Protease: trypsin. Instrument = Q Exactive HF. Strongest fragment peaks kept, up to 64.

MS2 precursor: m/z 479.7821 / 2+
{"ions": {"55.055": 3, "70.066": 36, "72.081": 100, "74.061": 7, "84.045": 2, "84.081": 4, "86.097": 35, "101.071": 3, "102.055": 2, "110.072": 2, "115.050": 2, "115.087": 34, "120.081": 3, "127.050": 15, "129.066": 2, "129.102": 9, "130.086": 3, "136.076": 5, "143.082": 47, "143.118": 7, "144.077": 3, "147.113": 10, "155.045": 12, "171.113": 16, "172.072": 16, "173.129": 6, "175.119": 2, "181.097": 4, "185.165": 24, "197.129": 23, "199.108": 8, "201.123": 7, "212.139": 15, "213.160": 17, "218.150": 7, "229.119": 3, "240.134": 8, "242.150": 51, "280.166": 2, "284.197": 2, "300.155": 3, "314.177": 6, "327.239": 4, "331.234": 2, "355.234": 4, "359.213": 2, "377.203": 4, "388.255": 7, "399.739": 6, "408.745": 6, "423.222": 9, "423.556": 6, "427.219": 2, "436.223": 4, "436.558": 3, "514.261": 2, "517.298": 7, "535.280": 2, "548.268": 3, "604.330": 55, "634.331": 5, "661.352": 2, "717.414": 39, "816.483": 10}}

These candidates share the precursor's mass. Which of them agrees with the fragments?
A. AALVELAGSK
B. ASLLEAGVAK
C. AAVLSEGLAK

Choice C (AAVLSEGLAK).

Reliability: 99%
Peak identities: imm V at 72.081, imm E-H2O at 84.045, imm K-NH3 at 84.081, imm L/I at 86.097, imm E at 102.055, a2 at 115.087, y1-H2O at 129.102, y1-NH3 at 130.086, b2 at 143.082, internal-AV-CO at 143.118, y1 at 147.113, internal-AV at 171.113, internal-VL-CO at 185.165, y2-NH3 at 201.123, internal-VL at 213.160, y2 at 218.150, b3 at 242.150, internal-AVL at 284.197, internal-EGL at 300.155, a4 at 327.239, y3 at 331.234, b4 at 355.234, y7(2+) at 359.213, y4 at 388.255, y8-H2O(2+) at 399.739, y8(2+) at 408.745, y5 at 517.298, y6 at 604.330, y7 at 717.414, y8 at 816.483